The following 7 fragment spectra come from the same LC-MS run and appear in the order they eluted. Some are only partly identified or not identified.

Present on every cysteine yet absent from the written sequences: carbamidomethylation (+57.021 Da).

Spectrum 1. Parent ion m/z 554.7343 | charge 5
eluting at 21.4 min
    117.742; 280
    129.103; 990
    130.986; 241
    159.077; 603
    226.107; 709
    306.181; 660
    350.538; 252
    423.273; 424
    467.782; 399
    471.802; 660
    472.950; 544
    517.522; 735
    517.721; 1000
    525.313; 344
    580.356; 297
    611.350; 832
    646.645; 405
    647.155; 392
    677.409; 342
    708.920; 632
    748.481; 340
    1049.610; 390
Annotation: 129.103: y(1)-H2O; 159.077: a(2); 306.181: y(7)++; 350.538: y(12)+++; 467.782: b(9)++; 472.950: y(16)+++; 517.522: y(27)^5; 517.721: y(27)^5 isotope; 525.313: y(12)++; 580.356: y(19)+++; 611.350: y(7); 677.409: b(13)++; 708.920: y(16)++; 1049.610: y(12)
Best hit: DAPVKRPVAPPPKPAAKPAAAKPAGPAAK
Conf.: about even, 60%
Next best: another sequence or form - about even, 40%

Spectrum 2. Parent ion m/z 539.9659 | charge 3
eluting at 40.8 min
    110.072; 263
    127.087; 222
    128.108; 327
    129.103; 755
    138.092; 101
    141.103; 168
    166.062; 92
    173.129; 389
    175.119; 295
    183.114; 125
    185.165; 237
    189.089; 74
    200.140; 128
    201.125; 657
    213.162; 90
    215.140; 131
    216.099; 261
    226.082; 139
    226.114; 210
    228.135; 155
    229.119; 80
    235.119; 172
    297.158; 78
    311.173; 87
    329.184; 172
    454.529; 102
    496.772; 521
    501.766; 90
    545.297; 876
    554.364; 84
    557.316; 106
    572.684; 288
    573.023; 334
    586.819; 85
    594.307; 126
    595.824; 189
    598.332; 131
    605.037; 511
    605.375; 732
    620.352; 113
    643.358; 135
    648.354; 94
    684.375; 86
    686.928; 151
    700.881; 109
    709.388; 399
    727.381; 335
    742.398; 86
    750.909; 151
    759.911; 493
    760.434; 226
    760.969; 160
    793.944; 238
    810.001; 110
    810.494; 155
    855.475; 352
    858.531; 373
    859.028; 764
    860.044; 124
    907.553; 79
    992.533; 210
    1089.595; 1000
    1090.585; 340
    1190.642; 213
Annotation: 110.072: immonium H; 173.129: a(2); 175.119: y(1); 183.114: b(2)-H2O; 200.140: int NL-CO; 201.125: b(2); 215.140: int LT; 216.099: int TN; 228.135: int NL; 235.119: int PH; 297.158: b(3)-H2O; 311.173: int TNL-H2O; 329.184: int TNL; 496.772: y(7)++; 545.297: y(8)++; 586.819: y(9)-H2O++; 595.824: y(9)++; 598.332: y(4); 643.358: y(10)-H2O++; 700.881: y(11)-NH3++; 709.388: y(11)++; 727.381: y(5); 750.909: y(12)-H2O++; 759.911: y(12)++; 855.475: y(6); 992.533: y(7); 1089.595: y(8); 1190.642: y(9)
Best hit: VTNLTPHKEYIFR
Conf.: almost certain, 99%

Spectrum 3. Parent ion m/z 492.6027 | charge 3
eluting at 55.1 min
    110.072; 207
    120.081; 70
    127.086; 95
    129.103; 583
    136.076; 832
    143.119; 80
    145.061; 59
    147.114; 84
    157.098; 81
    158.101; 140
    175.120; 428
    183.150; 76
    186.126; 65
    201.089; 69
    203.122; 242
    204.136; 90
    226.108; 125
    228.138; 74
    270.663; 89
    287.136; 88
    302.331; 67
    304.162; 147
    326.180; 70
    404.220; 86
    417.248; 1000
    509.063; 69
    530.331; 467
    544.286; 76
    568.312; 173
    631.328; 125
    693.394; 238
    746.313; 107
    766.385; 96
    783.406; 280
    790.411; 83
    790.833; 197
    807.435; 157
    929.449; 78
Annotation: 136.076: immonium Y; 145.061: a(2); 175.120: y(1); 186.126: int GK; 287.136: y(2)-NH3; 304.162: y(2); 326.180: b(7)-H2O++; 404.220: y(6)++; 417.248: y(3); 530.331: y(4); 568.312: b(6); 693.394: y(5); 766.385: b(8)-NH3; 783.406: b(8); 790.411: y(6)-NH3; 807.435: y(6); 929.449: b(9)-NH3
Best hit: DGGKPITNYILER
Conf.: almost certain, 99%

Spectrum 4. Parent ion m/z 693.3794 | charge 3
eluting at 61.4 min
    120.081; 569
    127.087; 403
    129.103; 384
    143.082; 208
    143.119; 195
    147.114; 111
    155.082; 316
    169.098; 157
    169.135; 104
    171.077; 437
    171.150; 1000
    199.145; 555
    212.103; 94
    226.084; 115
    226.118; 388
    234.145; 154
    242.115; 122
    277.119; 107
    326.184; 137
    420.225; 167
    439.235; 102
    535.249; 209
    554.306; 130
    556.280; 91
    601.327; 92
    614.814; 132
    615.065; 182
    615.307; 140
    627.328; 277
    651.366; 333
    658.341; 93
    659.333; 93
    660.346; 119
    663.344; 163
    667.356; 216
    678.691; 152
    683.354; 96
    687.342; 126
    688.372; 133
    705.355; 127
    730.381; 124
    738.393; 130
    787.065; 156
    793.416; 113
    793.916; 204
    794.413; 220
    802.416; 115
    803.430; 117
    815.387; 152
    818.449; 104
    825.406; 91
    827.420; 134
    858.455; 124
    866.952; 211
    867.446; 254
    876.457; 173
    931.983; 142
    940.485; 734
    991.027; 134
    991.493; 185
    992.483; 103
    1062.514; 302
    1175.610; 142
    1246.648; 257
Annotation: 120.081: immonium F; 129.103: y(1)-H2O; 147.114: y(1); 171.150: a(2); 199.145: b(2); 234.145: y(2); 277.119: int FE; 420.225: y(3); 535.249: y(4); 614.814: y(11)-H2O++; 615.307: y(11)-NH3++; 627.328: y(16)+++; 660.346: y(17)+++; 663.344: y(5); 687.342: b(6)-NH3; 738.393: y(13)++; 793.416: y(14)-H2O++; 793.916: y(14)-NH3++; 794.413: y(14)-NH3++ isotope; 802.416: y(14)++; 858.455: y(7)-H2O; 866.952: y(15)++; 867.446: y(15)++ isotope; 876.457: y(7); 931.983: y(16)-NH3++; 940.485: y(16)++; 991.493: y(8); 1062.514: y(9); 1175.610: y(10); 1246.648: y(11)
Best hit: VVFEQTKAIADNVKDWSK
Conf.: highly likely, 90%

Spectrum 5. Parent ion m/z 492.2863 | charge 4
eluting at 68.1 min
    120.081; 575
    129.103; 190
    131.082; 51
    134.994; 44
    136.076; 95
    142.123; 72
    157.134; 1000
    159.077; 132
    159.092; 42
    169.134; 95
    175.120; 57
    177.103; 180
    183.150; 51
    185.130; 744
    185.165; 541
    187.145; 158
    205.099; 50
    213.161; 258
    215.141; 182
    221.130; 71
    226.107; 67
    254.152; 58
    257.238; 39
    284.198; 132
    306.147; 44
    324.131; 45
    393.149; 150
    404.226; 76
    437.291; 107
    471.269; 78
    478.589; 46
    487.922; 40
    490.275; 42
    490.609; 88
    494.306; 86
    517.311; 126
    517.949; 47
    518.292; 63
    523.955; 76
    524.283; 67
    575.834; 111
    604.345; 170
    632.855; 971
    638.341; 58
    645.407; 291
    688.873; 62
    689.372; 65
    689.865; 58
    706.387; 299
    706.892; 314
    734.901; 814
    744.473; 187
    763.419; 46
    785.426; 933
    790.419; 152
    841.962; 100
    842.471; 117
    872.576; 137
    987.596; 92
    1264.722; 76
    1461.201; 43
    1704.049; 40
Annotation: 120.081: immonium F; 131.082: int TG-CO; 136.076: immonium Y; 157.134: a(2); 159.077: int TG; 175.120: y(1); 177.103: int GF-CO; 185.130: b(2); 185.165: int LV-CO; 187.145: int LT-CO; 205.099: int GF; 213.161: int LV; 215.141: int LT; 284.198: b(3); 306.147: int TGF; 404.226: y(3); 471.269: y(12)+++; 490.275: y(13)+++; 494.306: y(8)++; 517.311: y(4); 523.955: y(14)+++; 575.834: y(9)++; 604.345: y(10)++; 632.855: y(11)++; 645.407: y(5); 706.387: y(12)++; 706.892: y(12)++ isotope; 734.901: y(13)++; 744.473: y(6); 785.426: y(14)++; 841.962: y(15)++; 842.471: y(15)++ isotope; 872.576: y(7); 987.596: y(8); 1264.722: y(11)
Best hit: ALVLTGFGGYDKVKLQTR
Conf.: almost certain, 99%

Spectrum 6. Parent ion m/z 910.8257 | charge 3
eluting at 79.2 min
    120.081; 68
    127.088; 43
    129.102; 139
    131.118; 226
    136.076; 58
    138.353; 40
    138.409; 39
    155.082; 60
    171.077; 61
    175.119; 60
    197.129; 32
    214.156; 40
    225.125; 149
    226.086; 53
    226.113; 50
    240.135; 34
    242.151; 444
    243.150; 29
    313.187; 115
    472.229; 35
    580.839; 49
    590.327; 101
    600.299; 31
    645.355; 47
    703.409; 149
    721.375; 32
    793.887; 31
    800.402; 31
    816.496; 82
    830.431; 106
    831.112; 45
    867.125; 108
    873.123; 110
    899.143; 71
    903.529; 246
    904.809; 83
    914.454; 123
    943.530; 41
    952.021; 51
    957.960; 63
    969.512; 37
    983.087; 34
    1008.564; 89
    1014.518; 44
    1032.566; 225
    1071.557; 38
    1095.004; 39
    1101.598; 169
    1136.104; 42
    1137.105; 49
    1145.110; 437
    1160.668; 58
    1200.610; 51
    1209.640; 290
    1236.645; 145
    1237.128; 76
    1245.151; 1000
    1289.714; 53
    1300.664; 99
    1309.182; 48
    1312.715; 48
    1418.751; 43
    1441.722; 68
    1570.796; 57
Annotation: 175.119: y(1); 214.156: a(2); 225.125: b(2)-NH3; 242.151: b(2); 243.150: y(4)-H2O++; 313.187: b(3); 580.839: y(10)++; 590.327: y(5); 600.299: b(11)++; 645.355: y(11)++; 703.409: y(6); 721.375: b(13)++; 816.496: y(7); 830.431: y(22)+++; 873.123: y(23)+++; 903.529: y(8); 904.809: prec-H2O+++; 914.454: b(16)++; 952.021: y(16)++; 957.960: b(17)++; 1008.564: y(17)++; 1014.518: b(18)++; 1032.566: y(9); 1071.557: b(10); 1101.598: y(19)++; 1136.104: y(20)-H2O++; 1145.110: y(20)++; 1160.668: y(10); 1200.610: y(21)-H2O++; 1209.640: y(21)++; 1236.645: y(22)-NH3++; 1245.151: y(22)++; 1289.714: y(11); 1300.664: y(23)-NH3++; 1309.182: y(23)++; 1418.751: y(12); 1441.722: b(13); 1570.796: b(14)
Best hit: LQAESGELSRQIEEKESIISQLSR
Conf.: highly likely, 90%

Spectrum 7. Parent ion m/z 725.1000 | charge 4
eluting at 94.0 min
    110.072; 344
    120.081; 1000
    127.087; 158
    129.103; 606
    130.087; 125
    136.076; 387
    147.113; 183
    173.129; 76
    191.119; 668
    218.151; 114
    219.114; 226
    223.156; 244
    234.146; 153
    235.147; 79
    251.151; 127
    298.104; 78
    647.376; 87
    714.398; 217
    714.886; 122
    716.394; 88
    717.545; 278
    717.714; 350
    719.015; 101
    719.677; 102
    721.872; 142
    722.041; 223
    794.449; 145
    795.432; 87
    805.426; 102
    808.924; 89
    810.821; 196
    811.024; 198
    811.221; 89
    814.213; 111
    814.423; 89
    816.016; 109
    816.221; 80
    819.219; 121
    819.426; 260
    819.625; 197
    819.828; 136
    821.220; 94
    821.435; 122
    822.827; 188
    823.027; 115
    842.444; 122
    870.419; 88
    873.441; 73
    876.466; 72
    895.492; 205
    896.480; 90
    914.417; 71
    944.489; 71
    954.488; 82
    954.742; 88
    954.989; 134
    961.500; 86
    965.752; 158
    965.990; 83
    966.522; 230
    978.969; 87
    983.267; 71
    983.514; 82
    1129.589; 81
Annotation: 110.072: immonium H; 120.081: immonium F; 129.103: y(1)-H2O; 130.087: y(1)-NH3; 136.076: immonium Y; 147.113: y(1); 191.119: a(2); 218.151: y(2); 219.114: b(2); 223.156: y(4)++; 647.376: y(6); 722.041: y(18)+++; 794.449: y(7); 895.492: y(8); 944.489: y(16)++; 966.522: y(9); 1129.589: y(10)
Best hit: AFEDAAEEFHPYITFYATFDSKVAK
Conf.: highly likely, 90%

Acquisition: Species listed for the study: Anolis carolinensis and Pogona vitticeps. Protease: trypsin. Spectra were acquired by HCD fragmentation; the instrument was Orbitrap Exploris 480.